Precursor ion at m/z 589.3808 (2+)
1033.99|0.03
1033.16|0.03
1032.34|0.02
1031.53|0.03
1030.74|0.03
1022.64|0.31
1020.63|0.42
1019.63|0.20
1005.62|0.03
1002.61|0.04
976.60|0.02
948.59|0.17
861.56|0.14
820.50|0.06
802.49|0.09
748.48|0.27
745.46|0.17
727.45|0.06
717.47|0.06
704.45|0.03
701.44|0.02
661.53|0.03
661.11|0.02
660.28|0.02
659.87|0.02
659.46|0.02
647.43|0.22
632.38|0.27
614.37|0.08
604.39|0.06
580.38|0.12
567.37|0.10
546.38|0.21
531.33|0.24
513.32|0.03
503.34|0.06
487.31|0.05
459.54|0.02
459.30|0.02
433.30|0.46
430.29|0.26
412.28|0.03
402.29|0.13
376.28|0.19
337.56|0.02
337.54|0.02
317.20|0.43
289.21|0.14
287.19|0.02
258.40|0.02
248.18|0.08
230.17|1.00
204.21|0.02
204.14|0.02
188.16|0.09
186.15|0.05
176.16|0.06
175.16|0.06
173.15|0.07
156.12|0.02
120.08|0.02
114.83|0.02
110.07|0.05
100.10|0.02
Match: [+229.1629]-SLTTLGK[+229.1629] (secure, 99%)
PTMs: a TMT 6/10/11-plex tag on the N-terminus and a TMT 6/10/11-plex tag on K7
Chemical formula: C47[13C]8H98N10[15N]2O15
Theoretical neutral mass: 1176.7484 Da
Assignments: 230.17 is tag ion | 289.21 is a1 | 317.20 is b1 | 376.28 is y1 | 402.29 is a2 | 412.28 is b2-H2O | 430.29 is b2 | 433.30 is y2 | 503.34 is a3 | 513.32 is b3-H2O | 531.33 is b3 | 546.38 is y3 | 580.38 is p-H2O²⁺ | 604.39 is a4 | 614.37 is b4-H2O | 632.38 is b4 | 647.43 is y4 | 717.47 is a5 | 727.45 is b5-H2O | 745.46 is b5 | 748.48 is y5 | 802.49 is b6 | 861.56 is y6

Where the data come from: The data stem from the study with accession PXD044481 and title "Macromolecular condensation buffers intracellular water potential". Organism(s): Mus musculus. Experimental condition: material: primary lung fibroblasts; tmt channels: control, hypoosmotic, hyperosmotic, low temperature, high temperature (duplicates) mixed in one run. Protease: trypsin. Acquired on Q Exactive with HCD.